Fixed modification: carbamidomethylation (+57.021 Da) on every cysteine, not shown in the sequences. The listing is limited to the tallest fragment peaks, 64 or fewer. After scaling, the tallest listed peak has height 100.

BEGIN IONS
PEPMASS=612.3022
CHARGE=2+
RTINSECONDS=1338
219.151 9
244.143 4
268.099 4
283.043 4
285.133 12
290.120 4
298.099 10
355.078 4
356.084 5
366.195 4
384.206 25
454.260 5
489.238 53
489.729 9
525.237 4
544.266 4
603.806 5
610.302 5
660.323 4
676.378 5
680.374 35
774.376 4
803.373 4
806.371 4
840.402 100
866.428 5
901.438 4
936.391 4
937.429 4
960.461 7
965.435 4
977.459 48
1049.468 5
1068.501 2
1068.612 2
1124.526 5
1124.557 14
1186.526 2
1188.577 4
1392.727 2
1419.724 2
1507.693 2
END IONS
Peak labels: y5 680.37, y6 +C 840.40, y7 +H 977.46, y7^2 489.24, y8 +F 1124.53, b3 +VFH 384.21, b7 936.39, b8 +I 1049.47, b8^2 525.24, b3-H2O 366.20, a2 219.15, internal-FH 285.13
Suggested sequence: VFHCTQYIR
Match probability: 99%
Runners-up: -
PTMs: only the fixed ones; Precursor error: -1.5 ppm; Explained intensity: 69%; Precursor neutral mass: 1222.590 Da; Order not shown by the fragments: T5-Y7

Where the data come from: Protein digestion was performed with trypsin.